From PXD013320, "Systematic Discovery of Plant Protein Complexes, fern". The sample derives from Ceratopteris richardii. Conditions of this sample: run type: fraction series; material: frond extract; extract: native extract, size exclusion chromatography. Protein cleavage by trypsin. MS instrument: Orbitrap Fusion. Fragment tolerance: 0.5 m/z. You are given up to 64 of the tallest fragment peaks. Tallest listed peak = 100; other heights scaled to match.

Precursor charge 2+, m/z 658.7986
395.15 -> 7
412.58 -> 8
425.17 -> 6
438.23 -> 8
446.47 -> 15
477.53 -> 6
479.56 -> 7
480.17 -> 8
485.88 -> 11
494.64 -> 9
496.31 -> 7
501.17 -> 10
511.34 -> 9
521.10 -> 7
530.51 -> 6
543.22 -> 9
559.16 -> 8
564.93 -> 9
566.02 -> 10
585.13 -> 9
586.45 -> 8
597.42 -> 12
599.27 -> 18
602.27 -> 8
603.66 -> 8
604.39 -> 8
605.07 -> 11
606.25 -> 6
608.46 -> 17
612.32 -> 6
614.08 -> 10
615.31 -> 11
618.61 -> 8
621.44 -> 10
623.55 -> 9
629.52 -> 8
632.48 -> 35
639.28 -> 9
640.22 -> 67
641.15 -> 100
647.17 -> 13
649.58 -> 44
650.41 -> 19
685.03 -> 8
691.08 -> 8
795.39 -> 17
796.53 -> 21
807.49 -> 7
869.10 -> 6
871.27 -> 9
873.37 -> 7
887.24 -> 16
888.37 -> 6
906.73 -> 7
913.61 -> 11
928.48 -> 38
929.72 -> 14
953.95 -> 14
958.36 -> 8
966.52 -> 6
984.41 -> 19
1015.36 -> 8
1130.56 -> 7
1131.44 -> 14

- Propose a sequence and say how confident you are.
  1) DADGYYWLTGR (firm, 99%)

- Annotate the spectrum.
  446.47	y4
566.02	y9^2
632.48	y5
649.58	precursor-H2O^2
795.39	y6
871.27	b7
958.36	y7
966.52	b8-H2O
984.41	b8
1015.36	y8
1130.56	y9

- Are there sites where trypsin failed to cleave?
  No site was missed.

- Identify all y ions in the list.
  y4, y5, y6, y7, y8 and y9.

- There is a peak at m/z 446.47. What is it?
  The ion observed at m/z 446.47 is y4. It represents the last 4 residues (LTGR), charge 1+.